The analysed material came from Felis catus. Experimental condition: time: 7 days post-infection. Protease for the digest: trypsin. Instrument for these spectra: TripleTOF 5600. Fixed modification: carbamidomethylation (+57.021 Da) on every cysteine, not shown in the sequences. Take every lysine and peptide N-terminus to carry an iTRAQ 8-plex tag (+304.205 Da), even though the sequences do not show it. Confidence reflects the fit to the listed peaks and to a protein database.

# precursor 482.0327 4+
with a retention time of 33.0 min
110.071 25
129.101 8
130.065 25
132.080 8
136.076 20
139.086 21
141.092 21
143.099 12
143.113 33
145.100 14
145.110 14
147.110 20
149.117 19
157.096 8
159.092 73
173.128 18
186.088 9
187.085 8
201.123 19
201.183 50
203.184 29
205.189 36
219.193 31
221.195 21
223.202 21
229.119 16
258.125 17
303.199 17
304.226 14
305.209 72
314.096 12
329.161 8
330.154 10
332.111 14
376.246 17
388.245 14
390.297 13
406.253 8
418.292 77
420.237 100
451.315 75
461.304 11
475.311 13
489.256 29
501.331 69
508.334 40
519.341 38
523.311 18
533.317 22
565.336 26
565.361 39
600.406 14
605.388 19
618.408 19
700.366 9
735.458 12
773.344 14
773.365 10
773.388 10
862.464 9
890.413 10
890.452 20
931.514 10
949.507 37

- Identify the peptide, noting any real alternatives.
  LTVESDIQGLNK - 99%

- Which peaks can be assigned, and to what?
  b1 = 418.292; y1 = 451.315; cleaved tag = 305.209; b2-H2O = 501.331; y2 = 565.361; b2 = 519.341; b6 = 949.507; b3 = 618.408; a1 = 390.297; y4 = 735.458